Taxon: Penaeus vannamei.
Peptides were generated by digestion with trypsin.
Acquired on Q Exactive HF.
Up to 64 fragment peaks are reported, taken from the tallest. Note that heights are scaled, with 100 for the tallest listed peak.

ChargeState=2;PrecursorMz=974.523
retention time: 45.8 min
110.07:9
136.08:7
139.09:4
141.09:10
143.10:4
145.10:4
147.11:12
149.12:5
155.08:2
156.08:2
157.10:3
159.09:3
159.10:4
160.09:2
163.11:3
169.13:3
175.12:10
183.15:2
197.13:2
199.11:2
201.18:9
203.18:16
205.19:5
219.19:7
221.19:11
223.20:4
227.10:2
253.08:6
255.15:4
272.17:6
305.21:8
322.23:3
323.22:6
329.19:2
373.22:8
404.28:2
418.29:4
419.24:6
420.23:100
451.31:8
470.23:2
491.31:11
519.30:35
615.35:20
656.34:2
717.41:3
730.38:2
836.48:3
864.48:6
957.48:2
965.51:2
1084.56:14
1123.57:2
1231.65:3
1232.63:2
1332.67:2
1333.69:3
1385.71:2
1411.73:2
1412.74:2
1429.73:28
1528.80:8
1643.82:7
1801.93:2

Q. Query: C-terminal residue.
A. The residue is arginine (R).

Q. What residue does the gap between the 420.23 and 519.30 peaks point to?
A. A gap of 99.07 fits valine (V), residue mass 99.07.

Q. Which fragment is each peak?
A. 175.12 = y1+; 272.17 = y2+; 373.22 = y3+; 615.35 = y5+; 730.38 = y6+; 1084.56 = y10+; 1231.65 = y11+; 1332.67 = y12+; 1429.73 = y13+; 1528.80 = y14+; 420.23 = b1+; 519.30 = b2+; 717.41 = b4+; 864.48 = b5+; 1333.69 = b10+; 255.15 = y2-NH3+; 1411.73 = y13-H2O+; 491.31 = a2+; 836.48 = a5+; 965.51 = prec-H2O++; 155.08 = int. PG; 169.13 = int. VP-CO; 197.13 = int. VP; 199.11 = int. PT; 470.23 = int. PGTVD; 1412.74 = y13-H2O+ 13C

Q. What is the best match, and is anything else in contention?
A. [+304.2054]-DVPTFPGTVDLETPR
Est. probability: 0.99

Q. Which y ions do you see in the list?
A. y1, y2, y3, y5, y6, y10, y11, y12, y13 and y14.

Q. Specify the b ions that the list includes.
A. b1, b2, b4, b5 and b10.

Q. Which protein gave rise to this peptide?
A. Peptidase M60 domain-containing protein (C7M84_018882, A0A423SG64), residues 308 to 322.

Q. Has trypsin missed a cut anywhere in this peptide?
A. Missed sites: 0.